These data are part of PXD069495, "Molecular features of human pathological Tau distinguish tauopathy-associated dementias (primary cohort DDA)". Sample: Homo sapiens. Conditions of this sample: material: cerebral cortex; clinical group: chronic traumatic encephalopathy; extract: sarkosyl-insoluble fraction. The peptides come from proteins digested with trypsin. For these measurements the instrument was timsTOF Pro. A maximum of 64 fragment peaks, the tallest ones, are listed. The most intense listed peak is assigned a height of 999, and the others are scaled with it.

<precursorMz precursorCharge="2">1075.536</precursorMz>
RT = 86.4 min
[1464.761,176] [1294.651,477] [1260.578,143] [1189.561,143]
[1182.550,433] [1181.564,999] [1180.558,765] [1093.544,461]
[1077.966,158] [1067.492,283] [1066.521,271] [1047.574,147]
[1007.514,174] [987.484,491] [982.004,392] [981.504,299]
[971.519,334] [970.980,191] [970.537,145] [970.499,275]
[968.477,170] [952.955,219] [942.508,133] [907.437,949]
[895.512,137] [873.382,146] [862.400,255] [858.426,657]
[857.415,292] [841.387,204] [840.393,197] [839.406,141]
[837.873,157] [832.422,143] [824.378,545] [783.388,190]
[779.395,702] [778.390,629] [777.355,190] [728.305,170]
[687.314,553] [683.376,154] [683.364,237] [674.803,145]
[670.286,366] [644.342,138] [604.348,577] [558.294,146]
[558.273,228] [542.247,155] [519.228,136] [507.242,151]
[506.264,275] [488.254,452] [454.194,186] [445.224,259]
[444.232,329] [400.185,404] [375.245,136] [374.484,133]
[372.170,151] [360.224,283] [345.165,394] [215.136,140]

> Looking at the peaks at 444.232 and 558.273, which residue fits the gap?
The gap is 114.041, which matches asparagine (N), residue mass 114.043.

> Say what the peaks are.
360.224 y4, 604.348 y6 +PF, 778.390 y7 +C(pam), 907.437 y8 +E, 1093.544 y10 +SV, 1180.558 y11 +S, 981.504 y19²⁺, 345.165 b4, 444.232 b5 +V, 558.273 b6 +N, 687.314 b7 +E, 857.415 b9 +GL, 970.499 b10 +I, 670.286 b7-NH3, 839.406 b9-H2O, 840.393 b9-NH3, 942.508 a10, 1066.521 precursor-H2O²⁺, 400.185 internal GVNE, 982.004 y19²⁺ iso1, 1181.564 y11 iso1

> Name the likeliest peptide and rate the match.
GMVGVNEGLISSVEC(pam)PFGGVK
How sure: near certain

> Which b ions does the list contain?
b4, b5, b6, b7, b9 and b10.

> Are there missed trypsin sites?
Zero.

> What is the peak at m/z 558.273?
For m/z 558.273, the assignment is b6: the first 6 residues (GMVGVN), charge 1+.

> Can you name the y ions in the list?
y4, y6, y7, y8, y10, y11 and y19.